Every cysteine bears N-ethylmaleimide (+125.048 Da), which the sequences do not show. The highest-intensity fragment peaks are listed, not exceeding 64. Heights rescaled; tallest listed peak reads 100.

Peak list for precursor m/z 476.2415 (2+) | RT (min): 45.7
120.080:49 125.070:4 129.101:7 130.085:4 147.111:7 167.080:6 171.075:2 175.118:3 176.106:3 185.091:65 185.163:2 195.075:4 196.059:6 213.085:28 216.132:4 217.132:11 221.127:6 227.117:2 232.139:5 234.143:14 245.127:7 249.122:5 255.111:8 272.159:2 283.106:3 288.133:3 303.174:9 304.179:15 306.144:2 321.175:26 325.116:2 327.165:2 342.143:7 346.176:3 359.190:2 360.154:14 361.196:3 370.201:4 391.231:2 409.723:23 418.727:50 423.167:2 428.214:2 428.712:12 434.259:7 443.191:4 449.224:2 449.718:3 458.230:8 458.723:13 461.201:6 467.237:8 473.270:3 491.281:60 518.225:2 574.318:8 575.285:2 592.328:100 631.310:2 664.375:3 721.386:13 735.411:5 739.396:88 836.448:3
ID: DPFTGLSSK
Confidence: 99%
Alternatives: -
Modifications: none | Formula: C42H66N10O15 | Theoretical neutral mass: 950.4709 Da | Bond coverage: 8 of 8 | Peptide ends: one end was not made by the enzyme | Order taken from the database: none
Identified fragments: 147.111 is y1; 234.143 is y2; 321.175 is y3; 434.259 is y4; 491.281 is y5; 592.328 is y6; 739.396 is y7; 370.201 is y7++; 836.448 is y8; 418.727 is y8++; 213.085 is b2; 360.154 is b3; 461.201 is b4; 518.225 is b5; 631.310 is b6; 129.101 is y1-H2O; 130.085 is y1-NH3; 216.132 is y2-H2O; 473.270 is y5-H2O; 574.318 is y6-H2O; 721.386 is y7-H2O; 361.196 is y7-H2O++; 409.723 is y8-H2O++; 195.075 is b2-H2O; 342.143 is b3-H2O; 443.191 is b4-H2O; 185.091 is a2; 467.237 is p-H2O++; 217.132 is internal PF-CO; 221.127 is internal FT-CO; 245.127 is internal PF; 249.122 is internal FT; 272.159 is internal TGL; 288.133 is internal FTG-H2O; 306.144 is internal FTG; 346.176 is internal PFT; 359.190 is internal TGLS; 120.080 is immonium F

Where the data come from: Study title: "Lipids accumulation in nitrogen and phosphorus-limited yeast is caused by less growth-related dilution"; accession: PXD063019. Species in the dataset: Yarrowia lipolytica and Rhodotorula toruloides. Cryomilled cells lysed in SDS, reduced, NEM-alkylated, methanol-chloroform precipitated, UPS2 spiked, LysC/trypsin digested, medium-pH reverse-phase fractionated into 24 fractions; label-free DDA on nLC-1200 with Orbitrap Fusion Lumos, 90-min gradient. Protein digestion was performed with trypsin. Fragmentation was done with HCD.